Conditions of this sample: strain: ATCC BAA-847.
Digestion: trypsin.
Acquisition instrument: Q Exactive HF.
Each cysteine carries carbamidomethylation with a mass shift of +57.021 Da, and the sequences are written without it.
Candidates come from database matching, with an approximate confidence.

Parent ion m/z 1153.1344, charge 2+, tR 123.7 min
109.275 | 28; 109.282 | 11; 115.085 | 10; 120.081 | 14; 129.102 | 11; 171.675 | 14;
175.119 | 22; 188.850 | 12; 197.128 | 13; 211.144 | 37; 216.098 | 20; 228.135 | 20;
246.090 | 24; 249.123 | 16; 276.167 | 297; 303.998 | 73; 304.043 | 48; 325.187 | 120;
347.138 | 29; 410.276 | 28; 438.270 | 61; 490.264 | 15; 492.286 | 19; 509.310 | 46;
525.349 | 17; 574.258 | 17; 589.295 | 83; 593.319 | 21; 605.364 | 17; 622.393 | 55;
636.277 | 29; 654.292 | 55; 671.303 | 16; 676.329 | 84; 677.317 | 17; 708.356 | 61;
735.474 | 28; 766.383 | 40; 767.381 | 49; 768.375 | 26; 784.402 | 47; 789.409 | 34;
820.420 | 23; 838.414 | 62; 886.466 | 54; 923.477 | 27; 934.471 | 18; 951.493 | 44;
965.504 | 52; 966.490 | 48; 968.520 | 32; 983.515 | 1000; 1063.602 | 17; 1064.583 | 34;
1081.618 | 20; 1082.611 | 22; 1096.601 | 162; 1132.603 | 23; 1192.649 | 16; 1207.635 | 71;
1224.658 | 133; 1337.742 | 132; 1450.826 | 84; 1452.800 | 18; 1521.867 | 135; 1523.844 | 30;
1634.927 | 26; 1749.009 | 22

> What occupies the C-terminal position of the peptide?
Arginine, symbol R.

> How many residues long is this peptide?
21 residues long.

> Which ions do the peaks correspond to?
y1 at 175.119, y2 at 276.167, y5 at 589.295, y6 at 676.329, y7 at 789.409, y8 at 886.466, y9 at 983.515, y10 at 1096.601, y11 at 1224.658, y12 at 1337.742, y13 at 1450.826, y14 at 1521.867, b2 at 246.090, b3 at 347.138, b7 at 784.402, b9 at 968.520, b10 at 1081.618, y9-H2O at 965.504, y9-NH3 at 966.490, y11-NH3 at 1207.635, b6-NH3 at 654.292, b7-NH3 at 767.381, b8-NH3 at 838.414, b9-NH3 at 951.493, b10-H2O at 1063.602, b10-NH3 at 1064.583, b11-NH3 at 1192.649, int(PL) at 211.144, int(NT) at 216.098, int(LN) at 228.135, int(PLN) at 325.187, int(PLNI) at 438.270, int(PLNIA) at 509.310, int(PLNIAL) at 622.393

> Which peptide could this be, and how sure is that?
MNTPLNIALLQLPPLSPTDTR (very strong, 99%)